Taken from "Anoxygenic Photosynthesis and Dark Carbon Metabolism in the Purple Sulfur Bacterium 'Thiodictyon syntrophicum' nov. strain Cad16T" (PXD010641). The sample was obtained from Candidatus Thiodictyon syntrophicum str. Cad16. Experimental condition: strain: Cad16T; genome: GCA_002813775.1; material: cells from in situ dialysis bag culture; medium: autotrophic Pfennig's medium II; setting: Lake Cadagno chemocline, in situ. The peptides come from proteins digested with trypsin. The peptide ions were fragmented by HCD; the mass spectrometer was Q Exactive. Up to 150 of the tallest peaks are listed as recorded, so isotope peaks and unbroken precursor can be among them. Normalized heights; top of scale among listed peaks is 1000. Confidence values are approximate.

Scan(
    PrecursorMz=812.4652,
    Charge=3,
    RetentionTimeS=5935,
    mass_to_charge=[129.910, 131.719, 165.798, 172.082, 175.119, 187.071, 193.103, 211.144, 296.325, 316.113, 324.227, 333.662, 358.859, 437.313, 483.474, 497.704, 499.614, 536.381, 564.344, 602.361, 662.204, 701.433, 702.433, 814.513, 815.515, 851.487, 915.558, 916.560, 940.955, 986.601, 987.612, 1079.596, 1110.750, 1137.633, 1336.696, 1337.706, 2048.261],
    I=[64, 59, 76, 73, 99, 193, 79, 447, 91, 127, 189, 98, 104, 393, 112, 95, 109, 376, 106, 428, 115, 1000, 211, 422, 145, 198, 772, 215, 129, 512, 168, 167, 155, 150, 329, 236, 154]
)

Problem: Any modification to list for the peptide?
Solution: None.

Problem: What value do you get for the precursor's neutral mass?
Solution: 2434.374 Da, which is the difference m/z − 1.00728 multiplied by 3.

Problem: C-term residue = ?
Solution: R, arginine.

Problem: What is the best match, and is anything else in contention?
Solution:
  PLLIVAEDVEGEALATLVVNTIR - near certain, 99%

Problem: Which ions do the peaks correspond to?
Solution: 175.12 [y1]; 602.36 [y5]; 701.43 [y6]; 814.51 [y7]; 915.56 [y8]; 986.60 [y9]; 211.14 [b2]; 324.23 [b3]; 437.31 [b4]; 536.38 [b5]; 851.49 [b8]; 1079.60 [b10]; 1336.70 [b13]; 187.07 [internal EG]; 316.11 [internal AED]; 702.43 [y6 isotope]; 815.52 [y7 isotope]; 916.56 [y8 isotope]; 987.61 [y9 isotope]; 1337.71 [b13 isotope]

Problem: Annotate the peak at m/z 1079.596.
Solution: Ion: b10. m/z: 1079.596. Corresponds to the first 10 residues (PLLIVAEDVE), charge 1+.

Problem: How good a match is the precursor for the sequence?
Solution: theoretical_mz=812.4634; error=+2.2 ppm.

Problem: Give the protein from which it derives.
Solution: Chaperonin GroEL (groEL, A0A2K8U353), residues 246 to 268.

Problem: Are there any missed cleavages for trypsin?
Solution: No missed sites.